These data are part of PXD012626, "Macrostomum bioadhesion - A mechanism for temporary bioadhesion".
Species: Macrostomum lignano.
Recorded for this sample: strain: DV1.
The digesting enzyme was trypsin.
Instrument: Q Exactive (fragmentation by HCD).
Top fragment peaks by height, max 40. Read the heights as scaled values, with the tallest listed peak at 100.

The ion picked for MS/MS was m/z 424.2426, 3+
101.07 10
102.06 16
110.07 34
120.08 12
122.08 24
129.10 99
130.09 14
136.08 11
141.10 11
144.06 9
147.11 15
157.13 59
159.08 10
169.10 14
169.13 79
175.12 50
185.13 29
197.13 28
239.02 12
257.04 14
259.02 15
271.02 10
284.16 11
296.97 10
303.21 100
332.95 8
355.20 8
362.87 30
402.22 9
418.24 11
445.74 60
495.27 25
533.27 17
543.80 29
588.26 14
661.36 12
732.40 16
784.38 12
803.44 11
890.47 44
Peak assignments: int AP-CO at 141.10, a2 at 157.13, int SA at 159.08, int AP at 169.10, int PV-CO at 169.13, y1 at 175.12, b2 at 185.13, int PV at 197.13, int PVS at 284.16, y2 at 303.21, int APVS at 355.20, y10³⁺ at 362.87, y7²⁺ at 402.22, y3 at 418.24, y8²⁺ at 445.74, y9²⁺ at 495.27, y4 at 533.27, y10²⁺ at 543.80, y5 at 661.36, y6 at 732.40, y7 at 803.44, y8 at 890.47
Peptide call: IAPVSAAKDDKR (confidence 99%)
Modifications: none
Chemical formula: C54H95N17O18
Calculated mass: 1269.7041 Da
Share of listed intensity explained: 66%
Neutral mass: 1269.706 Da
Residues the ladder does not order: I1-A2